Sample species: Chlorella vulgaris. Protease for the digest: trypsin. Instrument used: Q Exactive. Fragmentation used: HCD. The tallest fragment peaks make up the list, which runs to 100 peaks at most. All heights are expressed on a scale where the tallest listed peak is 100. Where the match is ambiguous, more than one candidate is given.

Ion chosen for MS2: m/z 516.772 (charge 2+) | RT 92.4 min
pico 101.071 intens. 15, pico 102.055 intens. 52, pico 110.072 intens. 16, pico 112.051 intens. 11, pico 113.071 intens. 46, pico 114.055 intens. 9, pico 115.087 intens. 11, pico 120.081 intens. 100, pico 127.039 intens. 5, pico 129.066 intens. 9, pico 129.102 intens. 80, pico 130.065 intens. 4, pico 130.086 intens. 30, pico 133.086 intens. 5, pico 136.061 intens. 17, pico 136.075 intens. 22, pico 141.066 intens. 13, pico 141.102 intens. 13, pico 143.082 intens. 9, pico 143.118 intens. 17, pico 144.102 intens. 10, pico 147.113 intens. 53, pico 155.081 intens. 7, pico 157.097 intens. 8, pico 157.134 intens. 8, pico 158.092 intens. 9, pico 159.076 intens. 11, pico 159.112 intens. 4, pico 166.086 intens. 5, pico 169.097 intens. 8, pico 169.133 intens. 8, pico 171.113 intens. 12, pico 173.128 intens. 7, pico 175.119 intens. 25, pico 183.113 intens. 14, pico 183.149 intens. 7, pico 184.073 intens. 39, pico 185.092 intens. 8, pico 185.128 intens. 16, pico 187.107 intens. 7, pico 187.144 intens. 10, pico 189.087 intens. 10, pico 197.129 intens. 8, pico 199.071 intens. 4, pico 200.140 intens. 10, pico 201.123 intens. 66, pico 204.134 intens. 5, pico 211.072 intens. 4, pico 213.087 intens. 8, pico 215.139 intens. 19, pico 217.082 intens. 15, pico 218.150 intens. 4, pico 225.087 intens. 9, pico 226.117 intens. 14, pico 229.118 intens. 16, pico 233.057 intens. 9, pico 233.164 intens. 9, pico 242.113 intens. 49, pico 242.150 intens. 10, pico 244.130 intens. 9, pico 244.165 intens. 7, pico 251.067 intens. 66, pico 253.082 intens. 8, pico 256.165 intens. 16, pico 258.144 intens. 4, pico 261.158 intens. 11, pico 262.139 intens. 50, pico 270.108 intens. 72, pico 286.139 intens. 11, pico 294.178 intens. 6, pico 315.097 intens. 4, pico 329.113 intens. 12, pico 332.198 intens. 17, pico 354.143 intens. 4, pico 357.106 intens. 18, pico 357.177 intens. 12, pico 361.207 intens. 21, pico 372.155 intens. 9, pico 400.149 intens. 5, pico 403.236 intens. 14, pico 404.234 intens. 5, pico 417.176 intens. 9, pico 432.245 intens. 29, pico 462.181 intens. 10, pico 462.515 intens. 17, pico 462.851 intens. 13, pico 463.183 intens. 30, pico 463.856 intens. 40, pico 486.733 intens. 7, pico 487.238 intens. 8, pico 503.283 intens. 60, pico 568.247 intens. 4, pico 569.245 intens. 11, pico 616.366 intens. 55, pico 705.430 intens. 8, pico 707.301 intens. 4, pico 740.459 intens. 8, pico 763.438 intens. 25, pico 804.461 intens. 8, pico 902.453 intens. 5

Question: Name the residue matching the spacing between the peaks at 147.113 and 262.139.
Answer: The distance between the peaks is 115.026, which fits the residue mass of aspartate (D), 115.027.

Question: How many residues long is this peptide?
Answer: Number of residues: 9.

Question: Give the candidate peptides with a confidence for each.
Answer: [Delta:H(2)C(2)]-NEFLAAVDK - good, 85%

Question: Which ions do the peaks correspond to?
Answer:
| m/z | ion |
|---|---|
| 120.081 | imm(F) |
| 129.102 | y1-H2O |
| 270.108 | b2 |
| 503.283 | y5 |
| 616.366 | y6 |
| 147.113 | y1 |
| 102.055 | imm(E) |
| 262.139 | y2 |
| 242.113 | a2 |
| 113.071 | a1 |
| 130.086 | y1-NH3 |
| 432.245 | y4 |
| 763.438 | y7 |
| 361.207 | y3 |
| 332.198 | internal FLA |
| 256.165 | internal LAA |
| 403.236 | internal FLAA |
| 141.066 | b1 |
| 357.177 | internal AAVD |
| 286.139 | internal AVD |
| 242.150 | internal AAV |
| 417.176 | b3 |
| 244.130 | y2-H2O |
| 253.082 | b2-NH3 |
| 400.149 | b3-NH3 |